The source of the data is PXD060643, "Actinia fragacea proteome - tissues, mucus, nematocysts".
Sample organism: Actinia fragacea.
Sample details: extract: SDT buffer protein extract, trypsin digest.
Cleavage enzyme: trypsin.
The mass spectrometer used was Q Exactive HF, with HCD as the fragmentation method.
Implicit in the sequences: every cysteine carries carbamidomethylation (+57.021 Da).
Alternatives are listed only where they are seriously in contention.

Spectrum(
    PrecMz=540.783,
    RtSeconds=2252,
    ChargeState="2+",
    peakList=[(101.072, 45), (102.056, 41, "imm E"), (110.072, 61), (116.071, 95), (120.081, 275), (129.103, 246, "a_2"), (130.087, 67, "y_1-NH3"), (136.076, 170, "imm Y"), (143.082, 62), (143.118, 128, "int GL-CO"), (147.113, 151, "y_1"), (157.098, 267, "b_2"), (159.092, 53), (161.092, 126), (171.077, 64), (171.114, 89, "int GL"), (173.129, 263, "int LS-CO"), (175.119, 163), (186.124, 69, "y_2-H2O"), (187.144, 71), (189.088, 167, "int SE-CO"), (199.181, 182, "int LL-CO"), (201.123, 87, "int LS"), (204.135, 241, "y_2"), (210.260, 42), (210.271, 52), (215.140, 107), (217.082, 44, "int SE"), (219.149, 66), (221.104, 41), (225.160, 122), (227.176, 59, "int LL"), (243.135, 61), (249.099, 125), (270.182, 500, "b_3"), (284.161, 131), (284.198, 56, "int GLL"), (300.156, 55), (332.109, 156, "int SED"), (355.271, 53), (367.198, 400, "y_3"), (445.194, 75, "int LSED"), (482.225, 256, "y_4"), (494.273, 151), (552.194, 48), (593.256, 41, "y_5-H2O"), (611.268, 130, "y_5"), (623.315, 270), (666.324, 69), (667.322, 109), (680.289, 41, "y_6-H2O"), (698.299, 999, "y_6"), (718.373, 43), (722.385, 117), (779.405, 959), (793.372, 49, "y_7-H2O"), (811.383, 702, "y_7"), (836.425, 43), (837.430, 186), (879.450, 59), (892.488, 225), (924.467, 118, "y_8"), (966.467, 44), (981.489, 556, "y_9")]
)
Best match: VGLLSEDYGK (prob. 99%)
Modified residues: none | Chemical formula: C48H77N11O17 | Monoisotopic mass: 1079.5499 Da | Share of listed intensity explained: 60% | Source protein: Spectrin beta chain (LOC116290061, A0A6P8HCV3) | Observed mass: 1079.551 Da